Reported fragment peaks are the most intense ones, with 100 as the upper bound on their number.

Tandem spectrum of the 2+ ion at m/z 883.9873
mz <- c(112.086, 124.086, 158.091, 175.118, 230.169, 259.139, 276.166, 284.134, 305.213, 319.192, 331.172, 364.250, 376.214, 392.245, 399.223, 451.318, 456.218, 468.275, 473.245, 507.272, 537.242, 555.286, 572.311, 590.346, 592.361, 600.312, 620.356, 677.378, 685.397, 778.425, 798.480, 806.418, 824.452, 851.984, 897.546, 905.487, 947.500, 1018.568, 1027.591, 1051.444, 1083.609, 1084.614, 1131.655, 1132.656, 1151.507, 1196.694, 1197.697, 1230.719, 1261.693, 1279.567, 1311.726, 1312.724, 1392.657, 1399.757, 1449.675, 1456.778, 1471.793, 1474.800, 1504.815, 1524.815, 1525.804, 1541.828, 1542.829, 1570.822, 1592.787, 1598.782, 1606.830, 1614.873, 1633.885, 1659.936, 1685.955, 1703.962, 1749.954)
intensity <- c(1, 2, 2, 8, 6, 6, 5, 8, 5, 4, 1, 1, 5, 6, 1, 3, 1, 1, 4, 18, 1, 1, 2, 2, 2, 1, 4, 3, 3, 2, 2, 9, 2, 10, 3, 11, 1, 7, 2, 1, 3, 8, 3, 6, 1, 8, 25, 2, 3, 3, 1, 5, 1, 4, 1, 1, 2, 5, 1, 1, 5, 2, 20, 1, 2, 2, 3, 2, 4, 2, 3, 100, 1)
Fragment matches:
| m/z | ion |
|---|---|
| 175.118 | y1 +R |
| 276.166 | y2 +T |
| 537.242 | y5 +GGM[+15.9949] |
| 392.245 | b1 +[+304.2071]-S |
| 507.272 | b2 +D |
| 620.356 | b3 +I |
| 677.378 | b4 +G |
| 806.418 | b5 +E |
| 905.487 | b6 +V |
| 1018.568 | b7 +I |
| 1131.655 | b8 +L |
| 1230.719 | b9 +V |
| 158.091 | y1-NH3 |
| 259.139 | y2-NH3 |
| 473.245 | y5-CH4SO |
| 572.311 | y6-CH4SO |
| 685.397 | y7-CH4SO |
| 798.480 | y8-CH4SO |
| 897.546 | y9-CH4SO |
| 1083.609 | y11-CH4SO |
| 1196.694 | y12-CH4SO |
| 1311.726 | y13-CH4SO |
| 364.250 | a1 |
| 592.361 | a3 |
| 778.425 | a5 |
| 851.984 | precursor-CH4SO^2 |
| 399.223 | int IGEV |
| 112.086 | immonium R-NH3 |
| 305.213 | whole tag |
Candidate: [+304.2071]-SDIGEVILVGGM[+15.9949]TR
Chance of being right: 0.99
Modifications: a TMTpro tag on the N-terminus and oxidation on M12
Molecular formula: C69[13C]7H132N18[15N]2O25S
Calculated monoisotopic mass: 1765.9569 Da
Mass error: +1.8 ppm
Bond coverage: 11 of 13
Protein match: Stress-70 protein, mitochondrial (Hspa9, P38647)
Position in protein: 378-391
Measured neutral mass: 1765.960 Da
Residues the ladder does not order: G10-M12

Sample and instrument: Taxonomy: Mus musculus. The digesting enzyme was trypsin. Instrument used: Orbitrap Fusion Lumos.